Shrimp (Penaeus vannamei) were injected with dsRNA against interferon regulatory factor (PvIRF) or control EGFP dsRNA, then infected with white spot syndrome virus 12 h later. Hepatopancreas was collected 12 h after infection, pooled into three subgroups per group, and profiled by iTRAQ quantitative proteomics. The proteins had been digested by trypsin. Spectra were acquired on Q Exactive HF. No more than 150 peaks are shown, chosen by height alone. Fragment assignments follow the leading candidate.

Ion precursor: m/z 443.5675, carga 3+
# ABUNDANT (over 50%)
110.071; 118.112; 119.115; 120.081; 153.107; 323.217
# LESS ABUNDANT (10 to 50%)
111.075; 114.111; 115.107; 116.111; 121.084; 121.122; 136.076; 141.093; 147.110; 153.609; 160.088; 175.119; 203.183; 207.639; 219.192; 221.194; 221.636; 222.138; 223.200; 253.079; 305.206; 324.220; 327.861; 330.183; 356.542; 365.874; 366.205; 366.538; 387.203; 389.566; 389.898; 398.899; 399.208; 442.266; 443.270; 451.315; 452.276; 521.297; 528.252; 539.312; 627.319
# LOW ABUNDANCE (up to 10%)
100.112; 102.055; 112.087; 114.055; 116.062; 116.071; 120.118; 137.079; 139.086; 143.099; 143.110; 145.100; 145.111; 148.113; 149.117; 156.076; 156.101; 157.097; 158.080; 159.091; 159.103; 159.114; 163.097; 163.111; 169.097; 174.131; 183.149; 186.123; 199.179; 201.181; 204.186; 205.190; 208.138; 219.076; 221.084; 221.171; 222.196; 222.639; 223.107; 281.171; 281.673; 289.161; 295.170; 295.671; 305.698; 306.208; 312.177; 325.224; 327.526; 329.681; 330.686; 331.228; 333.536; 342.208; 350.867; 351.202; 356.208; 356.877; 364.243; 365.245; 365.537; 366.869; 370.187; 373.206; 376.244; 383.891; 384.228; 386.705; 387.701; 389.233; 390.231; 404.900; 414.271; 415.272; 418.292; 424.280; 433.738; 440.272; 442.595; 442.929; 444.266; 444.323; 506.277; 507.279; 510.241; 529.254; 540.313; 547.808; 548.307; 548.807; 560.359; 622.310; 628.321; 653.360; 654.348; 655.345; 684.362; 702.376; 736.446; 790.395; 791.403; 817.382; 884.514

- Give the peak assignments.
  y1 +R = 175.119 | y2 +H = 312.177 | y3 +S = 399.208 | y4 +E = 528.252 | y5 +V = 627.319 | y6 +Y = 790.395 | b1 +(itraq8)-F = 452.276 | b2 +S = 539.312 | b3 +Y = 702.376 | y4-H2O = 510.241 | b2-H2O = 521.297 | b3-H2O = 684.362 | a1 = 424.280 | imm E = 102.055 | imm H = 110.071 | imm R-NH3 = 112.087 | imm Y = 136.076 | reporter = 114.111 | reporter = 115.107 | reporter = 116.111 | reporter = 118.112 | reporter = 119.115 | reporter = 120.118 | reporter = 121.122 | imm H iso1 = 111.075 | imm Y iso1 = 137.079 | y4 iso1 = 529.254 | b2 iso1 = 540.313 | y5 iso1 = 628.321 | y6 iso1 = 791.403

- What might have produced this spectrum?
  (itraq8)-FSYVESHR - near certain

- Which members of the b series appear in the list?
  b1, b2 and b3.

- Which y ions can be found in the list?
  y1, y2, y3, y4, y5 and y6.

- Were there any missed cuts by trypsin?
  None.